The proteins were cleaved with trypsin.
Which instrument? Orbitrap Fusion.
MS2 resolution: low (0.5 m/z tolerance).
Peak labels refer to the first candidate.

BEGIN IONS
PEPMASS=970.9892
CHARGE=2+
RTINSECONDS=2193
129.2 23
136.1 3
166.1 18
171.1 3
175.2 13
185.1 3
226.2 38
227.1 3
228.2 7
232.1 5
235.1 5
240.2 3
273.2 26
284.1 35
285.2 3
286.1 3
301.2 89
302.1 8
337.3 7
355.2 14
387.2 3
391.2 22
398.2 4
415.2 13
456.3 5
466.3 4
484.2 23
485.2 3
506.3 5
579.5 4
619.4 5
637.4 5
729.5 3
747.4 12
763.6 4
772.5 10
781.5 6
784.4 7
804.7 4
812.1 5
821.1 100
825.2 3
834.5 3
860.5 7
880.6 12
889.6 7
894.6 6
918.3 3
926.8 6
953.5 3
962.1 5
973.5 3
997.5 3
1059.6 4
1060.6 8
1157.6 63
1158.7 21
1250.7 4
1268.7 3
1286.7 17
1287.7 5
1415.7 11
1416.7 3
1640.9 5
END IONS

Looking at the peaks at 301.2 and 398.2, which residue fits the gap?
Peak-to-peak difference 97.0; matches proline (P), residue mass 97.1.

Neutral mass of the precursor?
(m/z − 1.00728) × 2 = 1939.964 Da.

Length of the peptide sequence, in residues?
It contains 16 residues.

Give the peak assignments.
y1 (175.2); y3 (391.2); y4 (506.3); y5 (619.4); y6 (747.4); y7 (860.5); y8 (973.5); y9 (1060.6); y10 (1157.6); y10^2+ (579.5); y11 (1286.7); y12 (1415.7); y13^2+ (772.5); y14 (1640.9); y14^2+ (821.1); y15^2+ (889.6); b2 (301.2); b3 (398.2); b6 (784.4); y2-H2O (286.1); y6-H2O (729.5); y11-H2O (1268.7); y15-H2O^2+ (880.6); b2-NH3 (284.1); b5-H2O (637.4); a2 (273.2); precursor-H2O^2+ (962.1); y10 isotope (1158.7); y11 isotope (1287.7); y12 isotope (1416.7)

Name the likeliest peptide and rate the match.
  YHPKEEPSLIQIDSER (secure)

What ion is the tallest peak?
m/z 821.1 is y14^2+: the last 14 residues (PKEEPSLIQIDSER), charge 2+.

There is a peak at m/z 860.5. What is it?
Ion: y7. m/z: 860.5. Corresponds to the last 7 residues (IQIDSER), charge 1+.